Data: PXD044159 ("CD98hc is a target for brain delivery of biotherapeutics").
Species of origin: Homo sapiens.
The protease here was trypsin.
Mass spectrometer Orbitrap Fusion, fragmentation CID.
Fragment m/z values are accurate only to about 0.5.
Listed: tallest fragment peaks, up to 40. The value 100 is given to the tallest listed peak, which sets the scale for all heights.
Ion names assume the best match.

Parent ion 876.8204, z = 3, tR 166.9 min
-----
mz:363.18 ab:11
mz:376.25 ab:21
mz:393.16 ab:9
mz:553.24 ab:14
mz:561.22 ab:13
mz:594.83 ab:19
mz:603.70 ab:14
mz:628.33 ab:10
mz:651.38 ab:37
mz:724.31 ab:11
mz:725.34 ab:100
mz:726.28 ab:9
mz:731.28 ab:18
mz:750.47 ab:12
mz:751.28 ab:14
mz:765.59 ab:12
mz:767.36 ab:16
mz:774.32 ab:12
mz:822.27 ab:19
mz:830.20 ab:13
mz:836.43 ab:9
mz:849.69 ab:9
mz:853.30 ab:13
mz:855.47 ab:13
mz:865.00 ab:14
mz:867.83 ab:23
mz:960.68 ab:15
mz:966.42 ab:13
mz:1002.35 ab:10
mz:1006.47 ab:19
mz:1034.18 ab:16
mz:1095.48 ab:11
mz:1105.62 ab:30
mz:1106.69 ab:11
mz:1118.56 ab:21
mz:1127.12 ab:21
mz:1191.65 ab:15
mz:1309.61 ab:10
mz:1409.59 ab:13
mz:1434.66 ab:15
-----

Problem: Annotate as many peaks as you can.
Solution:
363.18  y(4) 2+
376.25  y(1)
393.16  b(1)
553.24  b(7) 2+
603.70  b(8) 2+
628.33  y(3)
651.38  b(9)-H2O 2+
725.34  y(4)
726.28  y(4) 13C
731.28  b(4)
767.36  b(11) 2+
836.43  y(5)-NH3
853.30  y(5)
966.42  y(6)
1006.47  b(6)
1095.48  y(7)
1105.62  b(7)
1106.69  b(7) 13C
1127.12  b(17) 2+
1309.61  y(9)
1434.66  b(10)

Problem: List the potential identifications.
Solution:
* [+229.1629]-YPQLFQVTLDVELQPHDK[+229.1629] (0.99)

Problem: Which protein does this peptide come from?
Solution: Auxilin (DNAJC6, O75061), residues 353 to 370.

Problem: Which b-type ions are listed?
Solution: b1, b4, b6, b7, b8, b10, b11 and b17.